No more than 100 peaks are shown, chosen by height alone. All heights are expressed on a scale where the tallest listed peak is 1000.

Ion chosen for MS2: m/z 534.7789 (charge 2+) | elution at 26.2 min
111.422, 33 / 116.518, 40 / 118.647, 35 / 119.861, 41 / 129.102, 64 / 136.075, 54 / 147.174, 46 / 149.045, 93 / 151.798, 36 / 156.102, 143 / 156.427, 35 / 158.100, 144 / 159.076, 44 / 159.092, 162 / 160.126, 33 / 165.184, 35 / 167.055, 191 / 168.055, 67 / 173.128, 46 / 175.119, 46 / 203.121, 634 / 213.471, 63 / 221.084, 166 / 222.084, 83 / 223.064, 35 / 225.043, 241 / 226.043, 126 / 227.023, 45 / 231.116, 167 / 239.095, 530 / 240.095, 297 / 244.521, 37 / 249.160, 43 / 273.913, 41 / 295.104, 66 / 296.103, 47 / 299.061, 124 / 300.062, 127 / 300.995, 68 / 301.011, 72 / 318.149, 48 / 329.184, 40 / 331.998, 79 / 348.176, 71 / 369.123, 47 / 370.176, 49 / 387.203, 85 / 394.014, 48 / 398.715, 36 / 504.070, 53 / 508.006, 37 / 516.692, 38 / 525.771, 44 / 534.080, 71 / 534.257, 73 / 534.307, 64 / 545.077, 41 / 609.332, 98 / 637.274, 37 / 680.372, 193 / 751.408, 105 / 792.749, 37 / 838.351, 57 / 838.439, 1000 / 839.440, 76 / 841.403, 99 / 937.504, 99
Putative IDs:
1. MVSAAK(lac)YAR (fairly high)
Mods: lactylation on K6; Molecular formula: C46H77N13O14S; Calculated mass: 1067.5434 Da; Cleavages seen: 6 of 8; Order not fixed by the main ion series: K6-A8
What each peak is:
| m/z | ion |
|---|---|
| 838.439 | y7 |
| 203.121 | a2 |
| 680.372 | y5 |
| 231.116 | b2 |
| 751.408 | y6 |
| 937.504 | y8 |
| 609.332 | y4 |
| 839.440 | y7 isotope |
| 136.075 | immonium Y |
| 318.149 | b3 |
| 175.119 | y1 |
| 525.771 | parent-H2O^2+ |
| 329.184 | int VSAA |

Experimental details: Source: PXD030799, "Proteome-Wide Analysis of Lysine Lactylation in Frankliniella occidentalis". Sample organism: Frankliniella sp. BIOUG14947-G11. Conditions of this sample: material: whole insect; extract: anti-lactyllysine immunoaffinity enrichment. The peptides result from digestion with trypsin. Mass spectrometer: Q Exactive HF. Fragmentation method: HCD.